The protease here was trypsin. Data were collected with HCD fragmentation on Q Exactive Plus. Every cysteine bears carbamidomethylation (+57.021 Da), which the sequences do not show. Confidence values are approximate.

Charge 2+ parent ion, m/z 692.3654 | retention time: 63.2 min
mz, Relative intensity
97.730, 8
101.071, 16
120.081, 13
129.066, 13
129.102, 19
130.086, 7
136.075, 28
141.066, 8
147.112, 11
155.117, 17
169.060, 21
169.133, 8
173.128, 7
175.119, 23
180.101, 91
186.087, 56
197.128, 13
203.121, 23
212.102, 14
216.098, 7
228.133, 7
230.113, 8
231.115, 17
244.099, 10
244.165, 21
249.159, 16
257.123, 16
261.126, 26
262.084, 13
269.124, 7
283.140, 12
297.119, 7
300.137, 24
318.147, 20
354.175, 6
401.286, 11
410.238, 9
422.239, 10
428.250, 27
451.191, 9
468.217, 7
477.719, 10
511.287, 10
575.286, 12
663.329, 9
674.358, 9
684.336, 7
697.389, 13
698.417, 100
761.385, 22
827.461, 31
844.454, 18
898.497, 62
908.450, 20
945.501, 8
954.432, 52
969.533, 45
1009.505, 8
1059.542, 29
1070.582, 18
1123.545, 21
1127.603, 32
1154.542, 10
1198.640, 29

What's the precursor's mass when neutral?
1382.716 Da [(m/z − 1.00728) × 2].

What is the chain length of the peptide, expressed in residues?
The peptide has 14 residues.

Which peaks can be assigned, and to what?
y6 698.417 | y8 898.497 | b2 186.087 | y9 969.533 | y11 1127.603 | y7 827.461 | y12 1198.640 | y1 175.119 | b2-NH3 169.060 | y10 1070.582 | Q immonium 101.071 | b3 257.123 | int AGT-H2O 212.102 | y3 401.286 | int AGT 230.113 | b4-NH3 297.119 | b6-H2O 468.217

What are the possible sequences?
GQAGTAAEPAELIR - 0.99
Probable second peptide in the scan: IM[Oxidation]NTFSVM[Oxidation]PSPK, 2+, precursor 692.33. Ions: y1 147.112 | y2 244.165 | b2 261.126 | y4 428.250 | y5 575.286 | y7 761.385 | y8 908.450 | y9 1009.505 | y10 1123.545